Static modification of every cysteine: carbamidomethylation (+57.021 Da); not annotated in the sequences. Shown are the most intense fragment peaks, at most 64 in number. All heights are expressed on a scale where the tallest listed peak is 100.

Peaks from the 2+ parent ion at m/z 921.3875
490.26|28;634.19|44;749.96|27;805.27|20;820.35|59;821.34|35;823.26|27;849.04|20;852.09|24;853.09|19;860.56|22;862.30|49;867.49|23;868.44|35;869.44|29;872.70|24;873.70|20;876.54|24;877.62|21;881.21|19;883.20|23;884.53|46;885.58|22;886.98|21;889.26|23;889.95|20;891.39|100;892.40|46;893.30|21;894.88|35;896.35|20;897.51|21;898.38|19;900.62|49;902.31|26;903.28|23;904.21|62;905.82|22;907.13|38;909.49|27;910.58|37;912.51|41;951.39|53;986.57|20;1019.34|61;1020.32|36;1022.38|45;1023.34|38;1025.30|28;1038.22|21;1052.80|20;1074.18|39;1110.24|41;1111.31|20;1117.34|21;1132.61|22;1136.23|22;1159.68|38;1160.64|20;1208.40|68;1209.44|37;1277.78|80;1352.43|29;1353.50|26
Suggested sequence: SQCCSSLGAAWGSPCTL (prob. 0.85) / something else (prob. 0.15)
PTMs: only the fixed ones
Elemental formula: C74H116N22O27S3
Theoretical neutral mass: 1840.7542 Da
Bonds covered: 6 of 16
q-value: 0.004
Protein: Fibrillin-1 (FBN1, P35555)
Stretches of unproven order: S1-S6, G8-A9, G12-S13, P14-L17
Assigned peaks: y(4) 490.26, y(6) 634.19, b(7)-H2O 805.27, y(7) 820.35, y(7) isotope 821.34, b(7) 823.26, b(8)-H2O 862.30, y(8) 891.39, y(8) isotope 892.40, precursor-H2O^2+ 912.51, b(9) 951.39, y(10) 1019.34, y(10) isotope 1020.32, b(10) 1022.38, y(11) 1132.61, b(11) 1208.40, b(11) isotope 1209.44, b(13) 1352.43, b(13) isotope 1353.50

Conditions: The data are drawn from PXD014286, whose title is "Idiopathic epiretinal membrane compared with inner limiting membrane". Sample species: Homo sapiens. Recorded for this sample: material: epiretinal membrane; clinical group: idiopathic epiretinal membrane. The proteins underwent trypsin digestion. Acquisition details: instrument Orbitrap Fusion, fragmentation CID. Low-resolution MS/MS; allow 0.5 m/z on fragment masses.